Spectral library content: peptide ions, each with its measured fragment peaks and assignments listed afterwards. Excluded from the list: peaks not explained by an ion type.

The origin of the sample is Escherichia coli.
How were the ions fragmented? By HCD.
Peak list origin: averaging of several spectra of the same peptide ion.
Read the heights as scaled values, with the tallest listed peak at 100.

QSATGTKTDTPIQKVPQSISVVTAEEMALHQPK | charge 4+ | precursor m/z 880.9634
[244.168,20] <y2>
[257.163,7] <int(QK)>
[266.127,8] <int(HQ)>
[287.137,7] <b3>
[295.142,6] <int(PQS-18)>
[313.153,11] <int(PQS)>
[339.205,8] <int(PIQ)>
[354.217,8] <y3-18>
[355.200,9] <y3-17>
[372.228,12] <y3>
[426.238,9] <int(PQSI)>
[509.288,16] <y4>
[622.372,11] <y5>
[627.815,7] <y11^2>
[655.681,9] <y18^3>
[665.341,6] <b13^2>
[693.408,18] <y6>
[720.384,8] <b14-18^2>
[729.388,6] <b14^2>
[769.917,22] <b15-18^2>
[770.413,38] <b15-18^2+i>
[778.922,29] <b15^2>
[824.451,14] <y7>
[870.460,7] <y16^2>
[873.404,8] <b9-17>
[876.466,8] <parent-18^4>
[876.719,22] <parent-17^4>
[876.965,30] <parent-17^4+i>
[890.430,9] <b9>
[953.494,17] <y8>
[974.013,7] <y18-18^2>
[983.017,100] <y18^2>
[991.481,11] <b10>
[992.497,6] <b10+i>
[1026.548,10] <b20-17^2>
[1032.550,14] <y19^2>
[1096.600,10] <y20^2>
[1153.577,22] <y10>
[1184.599,10] <b12-17>
[1201.615,12] <b12>
[1254.625,42] <y11>
[1312.651,9] <b13-17>
[1329.676,10] <b13>
[1353.694,23] <y12>
[1452.759,6] <y13>
[1539.802,19] <y14>
Conf.: very high

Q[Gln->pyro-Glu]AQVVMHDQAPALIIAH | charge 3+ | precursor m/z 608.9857
[155.082,21] <a2>
[156.077,75] <y1>
[183.077,20] <b2>
[227.114,41] <y2>
[311.135,100] <b3>
[340.199,24] <y3>
[382.209,19] <a4>
[410.204,26] <b4>
[453.286,12] <y4>
[734.458,21] <y7>
[1020.459,14] <b9>
[1048.580,14] <y10>
Conf.: very high

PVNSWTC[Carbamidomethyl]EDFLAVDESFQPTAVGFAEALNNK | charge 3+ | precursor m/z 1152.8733
[252.134,8] <int(PTA-18)>
[261.156,7] <y2>
[270.145,8] <int(PTA)>
[286.139,5] <int(AVD)>
[311.171,7] <b3>
[314.098,12] <int(DES-18)>
[332.109,9] <int(DES)>
[344.145,4] <int(VDE)>
[358.172,3] <y3-17>
[363.166,7] <int(SFQ)>
[369.214,7] <int(PTAV)>
[381.176,5] <b4-17>
[398.203,5] <b4>
[415.182,3] <int(AVDE)>
[488.283,10] <y4>
[556.289,4] <a5>
[559.321,15] <y5>
[566.271,4] <b5-18>
[584.283,7] <b5>
[666.356,13] <y13^2>
[685.331,8] <b6>
[688.366,11] <y6>
[721.377,6] <y14-18^2>
[759.403,15] <y7>
[760.394,5] <y7+i>
[906.468,8] <y8>
[946.463,4] <y9-17>
[963.490,51] <y9>
[974.399,6] <b8>
[1062.558,19] <y10>
[1089.429,20] <b9>
[1133.596,11] <y11>
[1218.482,5] <b10-18>
[1219.478,8] <b10-17>
[1234.646,7] <y12>
[1236.494,23] <b10>
[1313.689,7] <y13-18>
[1331.698,100] <y13>
[1402.610,4] <b12-18>
[1403.603,7] <b12-17>
[1420.623,20] <b12>
[1442.732,12] <y14-17>
[1459.754,8] <y14>
[1502.673,3] <b13-17>
[1519.689,11] <b13>
[1606.822,5] <y15>
[1634.722,4] <b14>
[1693.855,4] <y16>
[1937.932,4] <y18>
Conf.: very high

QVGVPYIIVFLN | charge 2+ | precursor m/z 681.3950
[101.071,5] <a1>
[120.081,100] <imm(F)>
[133.061,64] <y1>
[136.076,10] <imm(Y)>
[185.165,6] <int(IV-28)>
[200.139,12] <a2>
[213.160,9] <int(IV)>
[219.149,9] <int(VF-28)>
[227.175,4] <int(II)>
[228.134,14] <b2>
[229.118,16] <y2-17>
[233.129,9] <int(PY-28)>
[233.165,36] <int(FL-28)>
[246.145,48] <y2>
[247.145,21] <int(VF)>
[261.124,19] <int(PY)>
[261.159,30] <int(FL)>
[285.156,12] <b3>
[356.229,6] <a4>
[366.214,9] <b4-18>
[367.197,10] <b4-17>
[374.207,37] <int(PYI)>
[384.224,17] <b4>
[393.213,11] <y3>
[487.291,30] <int(PYII)>
[627.316,5] <b6-17>
[644.338,14] <b6>
[733.427,12] <int(PYIIVF)>
[739.413,14] <b7-18>
[740.402,10] <b7-17>
[757.424,58] <b7>
[842.513,4] <a8>
[852.496,13] <b8-18>
[853.488,10] <b8-17>
[870.508,45] <b8>
[951.565,7] <b9-18>
[969.576,15] <b9>
Conf.: very high